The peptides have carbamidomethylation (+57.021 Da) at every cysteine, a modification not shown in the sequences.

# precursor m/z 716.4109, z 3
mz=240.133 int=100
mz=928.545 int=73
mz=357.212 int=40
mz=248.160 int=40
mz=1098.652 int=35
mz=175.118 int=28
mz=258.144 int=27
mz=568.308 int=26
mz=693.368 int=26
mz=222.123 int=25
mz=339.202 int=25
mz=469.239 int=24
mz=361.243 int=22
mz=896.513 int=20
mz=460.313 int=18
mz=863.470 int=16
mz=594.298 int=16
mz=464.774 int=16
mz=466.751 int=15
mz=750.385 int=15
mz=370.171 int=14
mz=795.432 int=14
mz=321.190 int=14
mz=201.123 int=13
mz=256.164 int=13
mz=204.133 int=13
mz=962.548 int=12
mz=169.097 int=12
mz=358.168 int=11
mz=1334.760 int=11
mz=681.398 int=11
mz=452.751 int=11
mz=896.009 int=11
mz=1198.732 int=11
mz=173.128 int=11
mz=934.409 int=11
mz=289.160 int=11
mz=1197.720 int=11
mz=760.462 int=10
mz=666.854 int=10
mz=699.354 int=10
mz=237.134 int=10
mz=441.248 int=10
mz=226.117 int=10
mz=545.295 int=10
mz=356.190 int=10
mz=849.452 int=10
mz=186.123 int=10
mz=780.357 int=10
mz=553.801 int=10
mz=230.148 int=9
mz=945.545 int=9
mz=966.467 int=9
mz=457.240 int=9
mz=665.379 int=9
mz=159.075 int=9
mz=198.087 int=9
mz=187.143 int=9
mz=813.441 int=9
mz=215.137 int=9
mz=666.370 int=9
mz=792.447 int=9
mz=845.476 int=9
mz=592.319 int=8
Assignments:
ion	m/z
y2	248.160
y3	361.243
y4	460.313
y7	760.462
y9	928.545
y9 2+	464.774
y11	1098.652
y12	1197.720
y13	1334.760
y17 2+	845.476
y18 2+	896.009
y19 2+	945.545
b2	258.144
b3	357.212
b8	813.441
b11 2+	553.801
b2-H2O	240.133
b3-H2O	339.202
b6-H2O	568.308
b8-H2O	795.432
b9-H2O 2+	466.751
b11-NH3 2+	545.295
a2	230.148
internal TG	159.075
internal PA	169.097
internal VT-CO	173.128
internal IT-CO	187.143
internal VT	201.123
internal IT	215.137
internal VH	237.134
internal GAQV	356.190
internal PASN	370.171
internal PASNV	469.239
y18 2+ M+1	896.513
y12 M+1	1198.732
Shortlist: {"EKVTGAQVHVGIPASNVVITK": "confident"}
Modifications: none; Elemental formula: C95H163N27O29; Mass error: -0.1 ppm; Explained intensity: 66%; Cleavages seen: 12 of 20; Taxon: Phaeodactylum tricornutum; Measured neutral mass: 2146.211 Da

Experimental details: The material is from Phaeodactylum tricornutum. The study follows the in vivo localisation of fluorescently tagged iron starvation induced proteins in the diatom Phaeodactylum tricornutum under different iron sources and iron status. A global proteomic analysis compared iron-deficient cells with iron-deficient cells exposed to the siderophore-analogue gallium-desferrichrome (Ga(III)-DFCH) to identify cellular responses to siderophores. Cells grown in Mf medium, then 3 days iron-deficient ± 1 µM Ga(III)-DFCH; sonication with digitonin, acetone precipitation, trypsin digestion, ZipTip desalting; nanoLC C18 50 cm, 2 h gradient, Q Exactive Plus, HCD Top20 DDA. Sample conditions: material: cells. Digest: trypsin. These spectra were measured on Q Exactive Plus.